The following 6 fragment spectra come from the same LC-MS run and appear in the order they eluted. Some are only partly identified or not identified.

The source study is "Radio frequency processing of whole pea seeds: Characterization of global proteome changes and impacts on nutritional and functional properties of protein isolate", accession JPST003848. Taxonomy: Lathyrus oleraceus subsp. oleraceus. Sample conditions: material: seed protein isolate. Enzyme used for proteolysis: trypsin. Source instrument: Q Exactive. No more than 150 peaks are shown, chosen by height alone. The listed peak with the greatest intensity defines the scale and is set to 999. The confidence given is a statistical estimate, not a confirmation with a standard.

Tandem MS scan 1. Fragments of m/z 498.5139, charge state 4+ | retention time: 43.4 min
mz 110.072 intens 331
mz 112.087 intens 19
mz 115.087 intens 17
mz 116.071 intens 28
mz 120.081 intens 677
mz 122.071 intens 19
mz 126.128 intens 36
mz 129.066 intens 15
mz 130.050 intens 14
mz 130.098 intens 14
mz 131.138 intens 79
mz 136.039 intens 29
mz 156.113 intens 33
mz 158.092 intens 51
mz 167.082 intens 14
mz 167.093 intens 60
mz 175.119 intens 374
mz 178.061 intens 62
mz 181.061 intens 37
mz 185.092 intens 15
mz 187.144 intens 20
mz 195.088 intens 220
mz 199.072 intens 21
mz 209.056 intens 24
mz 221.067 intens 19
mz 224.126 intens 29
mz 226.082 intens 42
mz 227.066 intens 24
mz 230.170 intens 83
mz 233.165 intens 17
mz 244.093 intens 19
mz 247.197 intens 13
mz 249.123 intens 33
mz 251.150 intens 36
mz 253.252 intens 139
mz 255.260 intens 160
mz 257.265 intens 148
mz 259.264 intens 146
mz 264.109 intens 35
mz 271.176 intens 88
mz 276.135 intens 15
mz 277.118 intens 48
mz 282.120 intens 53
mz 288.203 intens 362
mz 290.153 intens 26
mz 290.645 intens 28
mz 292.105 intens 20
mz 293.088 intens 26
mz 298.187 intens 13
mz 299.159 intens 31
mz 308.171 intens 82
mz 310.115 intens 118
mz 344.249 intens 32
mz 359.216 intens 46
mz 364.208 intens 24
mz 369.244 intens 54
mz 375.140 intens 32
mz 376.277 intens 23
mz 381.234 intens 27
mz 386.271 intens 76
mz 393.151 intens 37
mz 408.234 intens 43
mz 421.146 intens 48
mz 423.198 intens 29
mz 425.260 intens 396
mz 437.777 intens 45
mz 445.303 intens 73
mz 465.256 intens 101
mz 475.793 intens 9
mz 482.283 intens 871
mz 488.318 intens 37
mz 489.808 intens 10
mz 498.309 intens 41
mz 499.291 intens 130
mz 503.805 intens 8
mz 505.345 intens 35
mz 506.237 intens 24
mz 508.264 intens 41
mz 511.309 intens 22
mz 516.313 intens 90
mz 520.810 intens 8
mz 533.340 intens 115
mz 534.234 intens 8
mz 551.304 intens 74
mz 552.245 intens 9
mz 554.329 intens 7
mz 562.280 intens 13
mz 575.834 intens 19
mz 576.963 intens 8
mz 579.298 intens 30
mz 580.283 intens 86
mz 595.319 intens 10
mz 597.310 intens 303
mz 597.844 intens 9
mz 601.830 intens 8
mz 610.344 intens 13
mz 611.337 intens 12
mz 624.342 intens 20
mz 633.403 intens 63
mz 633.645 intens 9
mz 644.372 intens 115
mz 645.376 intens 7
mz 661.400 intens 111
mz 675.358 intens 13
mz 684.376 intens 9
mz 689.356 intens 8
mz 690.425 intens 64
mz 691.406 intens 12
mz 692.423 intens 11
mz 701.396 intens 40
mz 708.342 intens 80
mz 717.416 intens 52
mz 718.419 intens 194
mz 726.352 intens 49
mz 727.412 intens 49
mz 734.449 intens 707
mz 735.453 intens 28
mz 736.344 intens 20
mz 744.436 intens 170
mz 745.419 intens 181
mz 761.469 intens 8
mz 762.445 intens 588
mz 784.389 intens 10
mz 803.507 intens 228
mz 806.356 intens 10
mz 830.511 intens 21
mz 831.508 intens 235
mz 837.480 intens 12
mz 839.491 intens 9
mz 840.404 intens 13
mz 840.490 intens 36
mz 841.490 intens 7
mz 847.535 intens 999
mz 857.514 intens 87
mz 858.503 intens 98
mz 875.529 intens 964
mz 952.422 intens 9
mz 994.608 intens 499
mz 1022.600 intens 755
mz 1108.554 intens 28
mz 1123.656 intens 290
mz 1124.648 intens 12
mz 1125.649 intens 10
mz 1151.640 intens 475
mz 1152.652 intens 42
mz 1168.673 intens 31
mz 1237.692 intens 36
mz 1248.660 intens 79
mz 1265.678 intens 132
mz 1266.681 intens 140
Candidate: (tmt)-RFQTLFENEN(deam)GHIR [99%]
Formula: C85[13C]4H136N25[15N]O26
Theoretical neutral mass: 1990.0224 Da
Marked peaks: y1+ (175.12) | y2+ (288.20) | y3+ (425.26) | y4+ (482.28) | y5+ (597.31) | y5++ (299.16) | y6+ (726.35) | y7+ (840.40) | b1+ (386.27) | b2+ (533.34) | b3+ (661.40) | b4+ (762.45) | b5+ (875.53) | b6+ (1022.60) | b7+ (1151.64) | b8+ (1265.68) | y1-NH3+ (158.09) | y2-NH3+ (271.18) | y3-NH3+ (408.23) | y4-NH3+ (465.26) | y5-NH3+ (580.28) | y5-NH3++ (290.65) | y6-H2O+ (708.34) | b2-NH3+ (516.31) | b3-NH3+ (644.37) | b4-H2O+ (744.44) | b4-NH3+ (745.42) | b5-H2O+ (857.51) | b5-NH3+ (858.50) | b8-NH3+ (1248.66) | b8-H2O++ (624.34) | b9-NH3++ (689.36) | a2+ (505.35) | a3+ (633.40) | a4+ (734.45) | a5+ (847.54) | a6+ (994.61) | a8+ (1237.69) | int. GH-CO (167.09) | int. GH (195.09) | int. EN-H2O (226.08) | int. EN (244.09) | int. FE-CO (249.12) | int. HI (251.15) | int. FQ (276.14) | int. FE (277.12) | int. GHI (308.17) | int. N(deam)GH (310.12) | int. N(deam)GHI (423.20) | immonium H (110.07) | immonium R-NH3 (112.09) | immonium F (120.08) | cleaved tag (230.17) | tag reporter (126.13) | tag reporter (131.14) | b3-NH3+ M+1 (645.38) | a4+ M+1 (735.45) | b7+ M+1 (1152.65) | b8+ M+1 (1266.68)

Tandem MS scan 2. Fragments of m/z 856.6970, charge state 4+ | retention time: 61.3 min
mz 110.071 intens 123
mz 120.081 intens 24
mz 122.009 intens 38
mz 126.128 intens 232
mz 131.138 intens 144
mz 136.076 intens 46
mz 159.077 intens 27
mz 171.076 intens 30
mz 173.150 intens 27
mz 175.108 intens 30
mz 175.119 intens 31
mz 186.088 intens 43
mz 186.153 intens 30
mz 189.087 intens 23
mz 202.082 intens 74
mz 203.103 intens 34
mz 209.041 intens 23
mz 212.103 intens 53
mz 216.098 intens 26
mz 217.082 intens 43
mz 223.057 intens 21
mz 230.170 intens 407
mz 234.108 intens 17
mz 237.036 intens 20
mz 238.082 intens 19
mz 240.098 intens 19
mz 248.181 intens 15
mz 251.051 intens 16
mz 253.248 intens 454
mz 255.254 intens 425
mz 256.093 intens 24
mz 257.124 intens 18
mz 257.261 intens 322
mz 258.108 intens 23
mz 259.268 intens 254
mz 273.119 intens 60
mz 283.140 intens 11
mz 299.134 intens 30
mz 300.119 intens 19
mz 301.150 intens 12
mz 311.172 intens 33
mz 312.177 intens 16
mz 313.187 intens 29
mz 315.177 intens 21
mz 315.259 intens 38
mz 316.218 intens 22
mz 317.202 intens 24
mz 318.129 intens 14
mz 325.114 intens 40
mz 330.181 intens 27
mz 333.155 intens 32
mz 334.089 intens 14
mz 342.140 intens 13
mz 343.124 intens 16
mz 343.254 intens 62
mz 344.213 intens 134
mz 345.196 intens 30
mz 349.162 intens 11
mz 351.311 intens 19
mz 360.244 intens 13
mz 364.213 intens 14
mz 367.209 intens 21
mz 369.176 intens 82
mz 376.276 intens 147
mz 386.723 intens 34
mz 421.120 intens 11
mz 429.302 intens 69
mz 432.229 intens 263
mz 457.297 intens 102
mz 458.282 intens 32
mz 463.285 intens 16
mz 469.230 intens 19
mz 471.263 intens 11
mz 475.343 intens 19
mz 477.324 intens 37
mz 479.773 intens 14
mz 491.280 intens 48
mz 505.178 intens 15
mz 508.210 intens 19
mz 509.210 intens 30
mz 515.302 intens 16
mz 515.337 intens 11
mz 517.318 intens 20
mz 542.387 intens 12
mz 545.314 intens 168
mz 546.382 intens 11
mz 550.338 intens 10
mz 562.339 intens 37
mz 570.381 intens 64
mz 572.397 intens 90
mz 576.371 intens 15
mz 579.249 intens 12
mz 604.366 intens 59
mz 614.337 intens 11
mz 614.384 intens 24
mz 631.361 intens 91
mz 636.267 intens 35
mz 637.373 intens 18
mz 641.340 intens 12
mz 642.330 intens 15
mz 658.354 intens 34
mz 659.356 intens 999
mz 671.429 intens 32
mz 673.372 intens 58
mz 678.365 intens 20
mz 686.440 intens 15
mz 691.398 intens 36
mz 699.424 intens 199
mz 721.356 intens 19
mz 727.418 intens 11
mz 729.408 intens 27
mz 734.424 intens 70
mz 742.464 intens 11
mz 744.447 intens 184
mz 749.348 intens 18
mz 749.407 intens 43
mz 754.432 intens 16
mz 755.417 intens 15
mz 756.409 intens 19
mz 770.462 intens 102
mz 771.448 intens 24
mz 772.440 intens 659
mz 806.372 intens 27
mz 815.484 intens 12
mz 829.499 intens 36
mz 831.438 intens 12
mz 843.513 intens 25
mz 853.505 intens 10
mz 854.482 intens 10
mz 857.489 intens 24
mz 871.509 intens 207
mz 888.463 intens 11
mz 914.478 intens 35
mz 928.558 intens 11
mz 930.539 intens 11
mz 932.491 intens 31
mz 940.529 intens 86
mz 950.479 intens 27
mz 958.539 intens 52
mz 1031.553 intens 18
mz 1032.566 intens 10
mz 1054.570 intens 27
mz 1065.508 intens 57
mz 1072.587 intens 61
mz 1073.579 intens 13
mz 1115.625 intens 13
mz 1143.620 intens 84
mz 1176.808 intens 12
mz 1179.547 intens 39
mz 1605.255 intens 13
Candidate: (tmt)-IDSQTGTVIMEPNHPNVYEQLVDHTK(tmt) [90%]
Formula: C144[13C]8H241N37[15N]2O48S
Theoretical neutral mass: 3422.7546 Da
Marked peaks: y1+ (376.28) | y2+ (477.32) | y3+ (614.38) | y4+ (729.41) | b1+ (343.25) | b2+ (458.28) | b3+ (545.31) | b4+ (673.37) | b6+ (831.44) | b7+ (932.49) | b8+ (1031.55) | b5-H2O+ (756.41) | b7-H2O+ (914.48) | a1+ (315.26) | a3+ (517.32) | immonium H (110.07) | immonium Y (136.08) | cleaved tag (230.17) | tag reporter (126.13) | tag reporter (131.14)

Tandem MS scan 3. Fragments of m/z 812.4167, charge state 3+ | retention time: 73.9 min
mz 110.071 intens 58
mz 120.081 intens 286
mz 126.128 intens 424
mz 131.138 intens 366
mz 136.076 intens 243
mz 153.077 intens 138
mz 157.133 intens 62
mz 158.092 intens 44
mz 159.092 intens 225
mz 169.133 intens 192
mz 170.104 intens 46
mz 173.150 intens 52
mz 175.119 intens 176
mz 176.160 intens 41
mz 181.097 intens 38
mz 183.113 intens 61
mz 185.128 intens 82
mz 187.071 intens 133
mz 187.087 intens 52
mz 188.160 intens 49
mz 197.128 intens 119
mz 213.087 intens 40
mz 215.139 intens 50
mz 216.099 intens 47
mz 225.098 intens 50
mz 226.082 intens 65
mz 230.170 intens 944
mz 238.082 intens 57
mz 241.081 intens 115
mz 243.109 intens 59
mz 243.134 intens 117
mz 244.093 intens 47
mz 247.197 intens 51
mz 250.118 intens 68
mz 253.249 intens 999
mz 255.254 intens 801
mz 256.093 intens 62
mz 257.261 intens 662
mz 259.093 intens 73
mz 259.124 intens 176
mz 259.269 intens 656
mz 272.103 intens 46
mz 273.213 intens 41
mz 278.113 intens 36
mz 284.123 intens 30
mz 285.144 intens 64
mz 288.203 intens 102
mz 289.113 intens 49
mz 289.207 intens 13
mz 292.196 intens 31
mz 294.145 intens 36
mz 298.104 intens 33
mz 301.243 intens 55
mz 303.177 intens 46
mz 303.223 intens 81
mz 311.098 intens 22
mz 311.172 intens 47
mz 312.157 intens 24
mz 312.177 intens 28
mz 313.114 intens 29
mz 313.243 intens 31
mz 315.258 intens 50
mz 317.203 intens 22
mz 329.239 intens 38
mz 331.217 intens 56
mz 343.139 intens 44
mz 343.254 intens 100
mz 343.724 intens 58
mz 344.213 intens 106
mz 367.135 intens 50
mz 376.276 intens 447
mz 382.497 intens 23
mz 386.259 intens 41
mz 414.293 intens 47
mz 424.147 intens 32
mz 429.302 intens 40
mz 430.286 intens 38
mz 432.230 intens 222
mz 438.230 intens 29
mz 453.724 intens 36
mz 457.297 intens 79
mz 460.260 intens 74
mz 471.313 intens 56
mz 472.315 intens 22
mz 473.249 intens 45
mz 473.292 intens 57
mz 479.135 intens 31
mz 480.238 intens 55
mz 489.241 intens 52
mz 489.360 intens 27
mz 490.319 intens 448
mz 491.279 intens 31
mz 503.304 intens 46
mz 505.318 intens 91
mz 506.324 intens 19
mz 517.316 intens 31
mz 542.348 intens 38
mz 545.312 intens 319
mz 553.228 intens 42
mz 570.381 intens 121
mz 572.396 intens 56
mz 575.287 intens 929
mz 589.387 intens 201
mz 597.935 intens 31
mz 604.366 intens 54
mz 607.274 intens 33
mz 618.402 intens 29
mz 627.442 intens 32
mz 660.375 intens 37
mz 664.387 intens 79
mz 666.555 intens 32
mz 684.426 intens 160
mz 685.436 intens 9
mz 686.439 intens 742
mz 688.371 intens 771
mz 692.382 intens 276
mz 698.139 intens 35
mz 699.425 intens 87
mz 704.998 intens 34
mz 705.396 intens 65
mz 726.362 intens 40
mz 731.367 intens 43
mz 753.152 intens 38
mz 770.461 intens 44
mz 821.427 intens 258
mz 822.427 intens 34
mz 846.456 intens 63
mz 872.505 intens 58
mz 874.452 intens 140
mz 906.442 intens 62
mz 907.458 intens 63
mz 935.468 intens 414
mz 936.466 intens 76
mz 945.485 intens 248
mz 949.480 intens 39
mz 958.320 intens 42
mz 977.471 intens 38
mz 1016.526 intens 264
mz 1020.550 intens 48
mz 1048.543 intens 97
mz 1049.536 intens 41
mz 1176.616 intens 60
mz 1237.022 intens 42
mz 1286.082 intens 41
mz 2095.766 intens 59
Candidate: no reliable match

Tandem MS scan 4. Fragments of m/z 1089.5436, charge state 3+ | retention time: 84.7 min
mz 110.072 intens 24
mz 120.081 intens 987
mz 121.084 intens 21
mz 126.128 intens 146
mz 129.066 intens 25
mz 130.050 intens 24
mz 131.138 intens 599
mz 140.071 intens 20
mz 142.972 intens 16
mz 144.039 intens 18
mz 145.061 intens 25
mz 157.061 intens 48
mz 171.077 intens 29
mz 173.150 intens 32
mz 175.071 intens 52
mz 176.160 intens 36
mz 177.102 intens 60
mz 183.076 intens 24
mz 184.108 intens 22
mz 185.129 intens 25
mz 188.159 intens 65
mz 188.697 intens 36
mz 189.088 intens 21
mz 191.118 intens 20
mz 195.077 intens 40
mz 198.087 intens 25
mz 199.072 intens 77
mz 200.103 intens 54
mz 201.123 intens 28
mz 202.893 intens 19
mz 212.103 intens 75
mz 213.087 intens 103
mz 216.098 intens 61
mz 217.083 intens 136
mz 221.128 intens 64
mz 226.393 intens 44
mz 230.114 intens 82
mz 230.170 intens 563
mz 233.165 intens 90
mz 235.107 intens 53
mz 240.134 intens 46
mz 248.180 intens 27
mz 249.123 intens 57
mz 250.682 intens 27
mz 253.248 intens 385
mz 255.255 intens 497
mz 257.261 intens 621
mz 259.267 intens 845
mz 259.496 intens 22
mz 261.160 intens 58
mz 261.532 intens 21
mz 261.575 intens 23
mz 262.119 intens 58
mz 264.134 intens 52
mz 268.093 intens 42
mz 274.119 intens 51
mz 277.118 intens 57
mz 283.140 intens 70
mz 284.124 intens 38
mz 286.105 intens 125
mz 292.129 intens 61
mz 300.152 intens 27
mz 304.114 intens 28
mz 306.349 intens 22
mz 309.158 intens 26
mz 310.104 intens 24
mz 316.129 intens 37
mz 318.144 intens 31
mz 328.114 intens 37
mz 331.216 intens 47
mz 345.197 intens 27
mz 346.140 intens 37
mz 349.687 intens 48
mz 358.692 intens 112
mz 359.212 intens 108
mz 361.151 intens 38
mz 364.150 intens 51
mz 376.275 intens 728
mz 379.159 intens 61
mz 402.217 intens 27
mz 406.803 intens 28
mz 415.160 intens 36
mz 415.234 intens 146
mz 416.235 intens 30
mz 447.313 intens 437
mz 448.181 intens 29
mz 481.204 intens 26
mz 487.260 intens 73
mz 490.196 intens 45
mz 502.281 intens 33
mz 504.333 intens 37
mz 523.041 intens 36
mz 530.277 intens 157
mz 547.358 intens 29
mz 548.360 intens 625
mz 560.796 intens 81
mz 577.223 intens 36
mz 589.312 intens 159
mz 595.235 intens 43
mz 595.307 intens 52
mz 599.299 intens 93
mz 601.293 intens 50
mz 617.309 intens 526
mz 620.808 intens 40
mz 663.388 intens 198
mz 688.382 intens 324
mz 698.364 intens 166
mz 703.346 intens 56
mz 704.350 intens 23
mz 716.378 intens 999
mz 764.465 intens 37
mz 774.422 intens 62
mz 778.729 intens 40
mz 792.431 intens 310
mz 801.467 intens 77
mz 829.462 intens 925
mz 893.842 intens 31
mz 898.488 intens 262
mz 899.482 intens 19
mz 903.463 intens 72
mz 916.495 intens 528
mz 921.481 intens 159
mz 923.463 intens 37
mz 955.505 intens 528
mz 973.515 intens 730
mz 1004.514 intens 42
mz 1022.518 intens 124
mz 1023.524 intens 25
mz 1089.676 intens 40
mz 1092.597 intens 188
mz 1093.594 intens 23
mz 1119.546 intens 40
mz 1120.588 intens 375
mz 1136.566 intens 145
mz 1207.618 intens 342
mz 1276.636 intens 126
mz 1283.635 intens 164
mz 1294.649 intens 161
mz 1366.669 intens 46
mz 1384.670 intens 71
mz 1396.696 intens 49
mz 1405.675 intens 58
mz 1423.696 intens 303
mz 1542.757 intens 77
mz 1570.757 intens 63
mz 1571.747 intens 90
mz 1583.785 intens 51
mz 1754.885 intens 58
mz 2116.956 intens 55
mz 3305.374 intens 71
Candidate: (tmt)-EGNSVLSGFSSEFLAQTFNTEEDTAK(tmt) [99%]
Formula: C137[13C]8H222N32[15N]2O51
Theoretical neutral mass: 3265.6032 Da
Marked peaks: y1+ (376.28) | y2+ (447.31) | y3+ (548.36) | y4+ (663.39) | y5+ (792.43) | y6+ (921.48) | y7+ (1022.52) | y8+ (1136.57) | y9+ (1283.64) | y10+ (1384.67) | y12+ (1583.79) | b1+ (359.21) | b3+ (530.28) | b4+ (617.31) | b5+ (716.38) | b6+ (829.46) | b7+ (916.50) | b8+ (973.52) | b9+ (1120.59) | b10+ (1207.62) | b11+ (1294.65) | b12+ (1423.70) | b13+ (1570.76) | b15+ (1754.89) | y5-H2O+ (774.42) | y6-H2O+ (903.46) | y7-H2O+ (1004.51) | y8-NH3+ (1119.55) | y10-H2O+ (1366.67) | b4-H2O+ (599.30) | b5-H2O+ (698.36) | b7-H2O+ (898.49) | b8-H2O+ (955.51) | b11-H2O+ (1276.64) | b12-H2O+ (1405.68) | a1+ (331.22) | a3+ (502.28) | a4+ (589.31) | a5+ (688.38) | a6+ (801.47) | a13+ (1542.76) | int. SG (145.06) | int. SS-H2O (157.06) | int. SS (175.07) | int. LA (185.13) | int. SE-CO (189.09) | int. NT-H2O (198.09) | int. SE-H2O (199.07) | int. AQ (200.10) | int. LS (201.12) | int. QT-H2O (212.10) | int. NT (216.10) | int. SE (217.08) | int. TF-CO (221.13) | int. QT (230.11) | int. FL-CO (233.17) | int. FS (235.11) | int. TF (249.12) | int. FL (261.16) | int. FN (262.12) | int. SGF-H2O (274.12) | int. EF (277.12) | int. SSE-H2O (286.11) | int. SGF (292.13) | int. SSE (304.11) | int. SEF-H2O (346.14) | int. SEF (364.15) | int. SGFS (379.16) | immonium F (120.08) | cleaved tag (230.17) | tag reporter (126.13) | tag reporter (131.14) | immonium F M+1 (121.08) | y7+ M+1 (1023.52)

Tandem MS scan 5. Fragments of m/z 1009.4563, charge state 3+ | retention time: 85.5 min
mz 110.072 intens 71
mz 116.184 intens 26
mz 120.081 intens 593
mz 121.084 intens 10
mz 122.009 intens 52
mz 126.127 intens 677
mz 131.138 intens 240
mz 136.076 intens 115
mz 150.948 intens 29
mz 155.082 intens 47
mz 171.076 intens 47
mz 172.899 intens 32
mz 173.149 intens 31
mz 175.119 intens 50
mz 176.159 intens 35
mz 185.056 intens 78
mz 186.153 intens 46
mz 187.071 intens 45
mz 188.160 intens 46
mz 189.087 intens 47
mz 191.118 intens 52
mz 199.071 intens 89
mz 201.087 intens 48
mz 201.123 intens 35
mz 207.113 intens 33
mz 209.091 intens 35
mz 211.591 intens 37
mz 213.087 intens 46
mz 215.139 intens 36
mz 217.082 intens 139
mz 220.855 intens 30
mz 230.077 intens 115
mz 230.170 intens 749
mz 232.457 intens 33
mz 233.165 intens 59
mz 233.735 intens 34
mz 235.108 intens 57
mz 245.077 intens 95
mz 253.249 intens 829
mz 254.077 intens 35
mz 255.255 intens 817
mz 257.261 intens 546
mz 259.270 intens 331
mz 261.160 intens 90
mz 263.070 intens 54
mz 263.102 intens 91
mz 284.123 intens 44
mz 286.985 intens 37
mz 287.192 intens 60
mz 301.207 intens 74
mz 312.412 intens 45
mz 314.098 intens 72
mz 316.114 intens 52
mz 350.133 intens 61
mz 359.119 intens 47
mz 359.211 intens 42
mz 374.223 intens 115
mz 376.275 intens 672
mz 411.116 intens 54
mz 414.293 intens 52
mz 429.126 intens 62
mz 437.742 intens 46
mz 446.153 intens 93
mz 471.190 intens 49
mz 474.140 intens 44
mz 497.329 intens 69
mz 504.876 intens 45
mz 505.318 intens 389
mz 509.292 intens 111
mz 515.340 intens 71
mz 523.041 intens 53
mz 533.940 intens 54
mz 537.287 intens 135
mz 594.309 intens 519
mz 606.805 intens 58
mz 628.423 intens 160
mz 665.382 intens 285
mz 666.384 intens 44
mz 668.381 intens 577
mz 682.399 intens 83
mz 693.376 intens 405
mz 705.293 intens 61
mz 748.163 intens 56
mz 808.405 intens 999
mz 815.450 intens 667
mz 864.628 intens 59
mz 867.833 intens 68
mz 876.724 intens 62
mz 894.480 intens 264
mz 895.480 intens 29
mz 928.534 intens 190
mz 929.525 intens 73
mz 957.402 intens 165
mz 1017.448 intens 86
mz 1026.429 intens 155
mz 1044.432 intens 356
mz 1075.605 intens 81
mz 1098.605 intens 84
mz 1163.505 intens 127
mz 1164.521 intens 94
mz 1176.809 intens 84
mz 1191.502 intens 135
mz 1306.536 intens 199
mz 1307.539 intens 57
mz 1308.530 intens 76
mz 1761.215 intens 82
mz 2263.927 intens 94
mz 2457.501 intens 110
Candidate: [+229.1629]-GSYGVDC[+45.9877]SFDTDNDEAFIFYEK[+229.1629] [90%]
Source protein: Albumin-2 (P08688)
Protein's organism: Pisum sativum
Marked peaks: y1+ (376.28) | y2+ (505.32) | y3+ (668.38) | y4+ (815.45) | y5+ (928.53) | y6+ (1075.61) | b1+ (287.19) | b2+ (374.22) | b3+ (537.29) | b4+ (594.31) | b5+ (693.38) | b6+ (808.41) | b7+ (957.40) | b8+ (1044.43) | b9+ (1191.50) | b10+ (1306.54) | b8-H2O+ (1026.43) | a3+ (509.29) | a5+ (665.38) | a9+ (1163.51) | int. DT-CO (189.09) | int. DT-H2O (199.07) | int. EA (201.09) | int. SF-CO (207.11) | int. DT (217.08) | int. DN (230.08) | int. FI-CO (233.17) | int. SF (235.11) | int. DE (245.08) | int. FI (261.16) | int. FD (263.10) | int. DEA (316.11) | int. SFD (350.13) | int. NDE (359.12) | int. DTDN (446.15) | immonium F (120.08) | immonium Y (136.08) | cleaved tag (230.17) | tag reporter (126.13) | tag reporter (131.14) | immonium F M+1 (121.08) | a5+ M+1 (666.38) | b10+ M+1 (1307.54)

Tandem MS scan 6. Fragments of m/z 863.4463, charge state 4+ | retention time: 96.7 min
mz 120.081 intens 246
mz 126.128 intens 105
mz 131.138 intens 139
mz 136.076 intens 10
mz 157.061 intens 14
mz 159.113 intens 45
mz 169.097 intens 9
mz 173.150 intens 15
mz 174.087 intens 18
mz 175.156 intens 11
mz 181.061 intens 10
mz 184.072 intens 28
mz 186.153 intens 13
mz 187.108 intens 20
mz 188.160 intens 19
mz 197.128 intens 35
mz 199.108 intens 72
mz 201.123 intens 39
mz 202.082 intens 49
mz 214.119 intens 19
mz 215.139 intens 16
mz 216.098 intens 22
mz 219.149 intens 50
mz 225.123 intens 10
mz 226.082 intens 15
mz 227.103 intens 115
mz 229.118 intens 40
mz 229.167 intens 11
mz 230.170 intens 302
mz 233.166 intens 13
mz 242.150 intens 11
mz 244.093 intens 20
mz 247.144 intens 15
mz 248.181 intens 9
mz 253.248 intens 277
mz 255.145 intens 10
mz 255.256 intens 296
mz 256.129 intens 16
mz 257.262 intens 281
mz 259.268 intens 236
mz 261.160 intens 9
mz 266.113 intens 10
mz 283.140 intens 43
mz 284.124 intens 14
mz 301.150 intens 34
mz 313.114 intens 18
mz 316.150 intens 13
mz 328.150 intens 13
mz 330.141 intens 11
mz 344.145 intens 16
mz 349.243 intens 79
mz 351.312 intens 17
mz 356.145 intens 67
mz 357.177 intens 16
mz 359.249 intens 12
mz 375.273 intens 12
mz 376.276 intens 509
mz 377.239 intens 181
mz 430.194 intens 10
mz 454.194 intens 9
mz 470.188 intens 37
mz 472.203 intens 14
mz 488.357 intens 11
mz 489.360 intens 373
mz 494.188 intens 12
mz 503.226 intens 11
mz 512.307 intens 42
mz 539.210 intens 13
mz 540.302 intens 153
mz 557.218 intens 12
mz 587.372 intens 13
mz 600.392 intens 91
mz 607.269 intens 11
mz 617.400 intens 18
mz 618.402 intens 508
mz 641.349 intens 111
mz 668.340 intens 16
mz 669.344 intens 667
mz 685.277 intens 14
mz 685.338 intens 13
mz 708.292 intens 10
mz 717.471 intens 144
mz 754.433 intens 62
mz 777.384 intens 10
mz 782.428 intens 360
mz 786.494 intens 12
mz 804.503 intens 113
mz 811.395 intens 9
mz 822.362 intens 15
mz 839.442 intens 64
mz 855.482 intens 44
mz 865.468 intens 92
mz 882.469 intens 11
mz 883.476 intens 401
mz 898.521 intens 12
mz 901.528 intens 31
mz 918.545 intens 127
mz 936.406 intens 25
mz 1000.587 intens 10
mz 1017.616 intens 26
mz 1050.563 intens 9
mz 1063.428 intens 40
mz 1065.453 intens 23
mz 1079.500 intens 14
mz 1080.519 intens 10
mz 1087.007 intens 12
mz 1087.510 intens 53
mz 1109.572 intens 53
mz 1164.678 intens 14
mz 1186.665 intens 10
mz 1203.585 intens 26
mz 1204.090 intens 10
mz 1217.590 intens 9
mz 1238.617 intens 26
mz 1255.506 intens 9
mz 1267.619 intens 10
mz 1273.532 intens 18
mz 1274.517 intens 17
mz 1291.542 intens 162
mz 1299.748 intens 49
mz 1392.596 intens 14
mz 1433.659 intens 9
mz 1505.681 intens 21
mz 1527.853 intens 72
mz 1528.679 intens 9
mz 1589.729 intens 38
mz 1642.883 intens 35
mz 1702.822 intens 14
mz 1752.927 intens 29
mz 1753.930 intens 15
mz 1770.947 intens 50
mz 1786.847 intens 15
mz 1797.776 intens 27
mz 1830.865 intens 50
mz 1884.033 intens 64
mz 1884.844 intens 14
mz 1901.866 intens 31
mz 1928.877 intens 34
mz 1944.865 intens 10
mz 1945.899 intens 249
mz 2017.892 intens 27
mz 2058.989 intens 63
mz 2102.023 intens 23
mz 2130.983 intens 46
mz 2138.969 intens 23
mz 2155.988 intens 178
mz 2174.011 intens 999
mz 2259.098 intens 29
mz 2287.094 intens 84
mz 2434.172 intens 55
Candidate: (tmt)-FYEITPEENSQLQDLDIFVNSVEIK(tmt) plus a sodium ion in place of a proton (+21.982 Da), site not determined [90%]
Source protein: Cupin type-1 domain-containing protein (KIW84_056028, A0A9D4X1R0)
Protein's organism: Pisum sativum
Marked peaks: y1+ (376.28) | y2+ (489.36) | y3+ (618.40) | y4+ (717.47) | y5+ (804.50) | y6+ (918.55) | y7+ (1017.62) | y8+ (1164.68) | y12+ (1642.88) | y13+ (1770.95) | y14+ (1884.03) | b1+ (377.24) | b2+ (540.30) | b3+ (669.34) | b4+ (782.43) | b5+ (883.48) | b7+ (1109.57) | b8+ (1238.62) | b14+ (1945.90) | b15+ (2058.99) | b16+ (2174.01) | b17+ (2287.09) | b18+ (2434.17) | y1-NH3+ (359.25) | y3-H2O+ (600.39) | y5-H2O+ (786.49) | y6-NH3+ (901.53) | y7-NH3+ (1000.59) | y13-H2O+ (1752.93) | b5-H2O+ (865.47) | b14-NH3+ (1928.88) | b16-H2O+ (2155.99) | a1+ (349.24) | a2+ (512.31) | a3+ (641.35) | a4+ (754.43) | a5+ (855.48) | a17+ (2259.10) | int. SV-CO (159.11) | int. SV-H2O (169.10) | int. NS-CO (174.09) | int. NS-H2O (184.07) | int. SV (187.11) | int. IT-H2O (197.13) | int. TP (199.11) | int. LD-CO (201.12) | int. NS (202.08) | int. VN (214.12) | int. IT (215.14) | int. SQ (216.10) | int. FV-CO (219.15) | int. EN-H2O (226.08) | int. PE (227.10) | int. LD (229.12) | int. IF-CO (233.17) | int. QL (242.15) | int. EN (244.09) | int. FV (247.14) | int. IF (261.16) | int. VNS-H2O (283.14) | int. VNS (301.15) | int. SVE (316.15) | int. TPE (328.15) | int. NSQ (330.14) | int. PEE (356.15) | int. NSVE (430.19) | int. PEEN (470.19) | int. QD(na)LD (494.19) | int. PEENS (557.22) | int. PEENSQ (685.28) | immonium F (120.08) | immonium Y (136.08) | cleaved tag (230.17) | tag reporter (126.13) | tag reporter (131.14) | y13-H2O+ M+1 (1753.93)